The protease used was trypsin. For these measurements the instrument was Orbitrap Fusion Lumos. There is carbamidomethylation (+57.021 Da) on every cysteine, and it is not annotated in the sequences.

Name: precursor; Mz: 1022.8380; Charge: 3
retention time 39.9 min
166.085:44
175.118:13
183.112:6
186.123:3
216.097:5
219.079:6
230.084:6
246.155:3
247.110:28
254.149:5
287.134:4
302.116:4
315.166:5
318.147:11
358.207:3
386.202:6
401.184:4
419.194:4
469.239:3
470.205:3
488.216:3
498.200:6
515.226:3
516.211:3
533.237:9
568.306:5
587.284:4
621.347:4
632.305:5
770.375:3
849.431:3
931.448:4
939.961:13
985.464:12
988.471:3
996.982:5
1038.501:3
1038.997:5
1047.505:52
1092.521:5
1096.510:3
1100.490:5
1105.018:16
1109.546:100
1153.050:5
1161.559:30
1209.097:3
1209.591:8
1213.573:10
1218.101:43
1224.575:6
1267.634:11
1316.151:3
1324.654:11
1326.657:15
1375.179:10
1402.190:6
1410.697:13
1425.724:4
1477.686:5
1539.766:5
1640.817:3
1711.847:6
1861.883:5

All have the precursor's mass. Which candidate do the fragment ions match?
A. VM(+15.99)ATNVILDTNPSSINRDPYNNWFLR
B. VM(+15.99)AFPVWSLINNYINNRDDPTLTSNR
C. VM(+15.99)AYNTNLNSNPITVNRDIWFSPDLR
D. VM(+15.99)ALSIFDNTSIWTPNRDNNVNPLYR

The answer is A, VM(+15.99)ATNVILDTNPSSINRDPYNNWFLR.

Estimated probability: 0.99
Identified fragments: 1109.546 y(8) | 1047.505 y(17)++ | 1218.101 y(20)++ | 1161.559 y(19)++ | 247.110 b(2) | 1105.018 y(18)++ | 1410.697 y(24)++ | 939.961 y(15)++ | 175.118 y(1) | 318.147 b(3) | 1324.654 y(22)++ | 1267.634 y(21)++ | 1375.179 y(23)++ | 533.237 b(5) | 1209.591 y(20)-NH3++ | 219.079 int M(+15.99)A | 386.202 int ATNV | 1224.575 y(9) | 183.112 b(2)-CH4SO | 1402.190 y(24)-NH3++ | 1092.521 y(8)-NH3 | 568.306 b(6)-CH4SO | 1038.997 y(17)-NH3++ | 632.305 b(6) | 1153.050 y(19)-NH3++ | 216.097 int TN | 1861.883 y(15)-NH3 | 1477.686 y(11)-NH3 | 315.166 int TNV | 254.149 b(3)-CH4SO | 996.982 y(16)++ | 401.184 b(4)-H2O | 287.134 int ATN | 931.448 y(15)-NH3++ | 419.194 b(4) | 621.347 y(4) | 469.239 b(5)-CH4SO | 516.211 b(5)-NH3 | 988.471 y(16)-NH3++ | 1209.097 y(20)-H2O++ | 515.226 b(5)-H2O | 1096.510 y(18)-NH3++ | 1316.151 y(22)-NH3++ | 1038.501 y(17)-H2O++ | 849.431 y(6)